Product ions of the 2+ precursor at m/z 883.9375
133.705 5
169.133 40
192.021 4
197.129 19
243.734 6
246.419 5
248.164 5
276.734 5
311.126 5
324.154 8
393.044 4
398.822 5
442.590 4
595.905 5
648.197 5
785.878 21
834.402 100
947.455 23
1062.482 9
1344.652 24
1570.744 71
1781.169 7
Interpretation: VPPEGPKDTASSANGPSR, 90%
Chemical formula: C73H119N23O28; Matched intensity: 83%; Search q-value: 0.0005; From protein: BAG family molecular chaperone regulator 3 (Bag3, Q9JLV1); Protein's organism: Mus musculus; Residues whose order the peaks leave open: P3-E4, G5-K7, T9-R18
Ion assignments: a2 = 169.133; b2 = 197.129; internal PPE = 324.154; y16++ = 785.878; y17++ = 834.402; y10 = 947.455; y11 = 1062.482; y14 = 1344.652; y16 = 1570.744

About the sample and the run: The sample under study is from Mus musculus. Sample details: strain: Neuro-2a; material: cell lysate pulldown; genotype: GFP-ataxin-1[85Q] expression; treatment: arsenite; dose: 300 uM; time: 1 h arsenite after 24 h transfection; extract: GFP-trap pulldown. Proteolysis: trypsin. Instrument for these spectra: Q Exactive.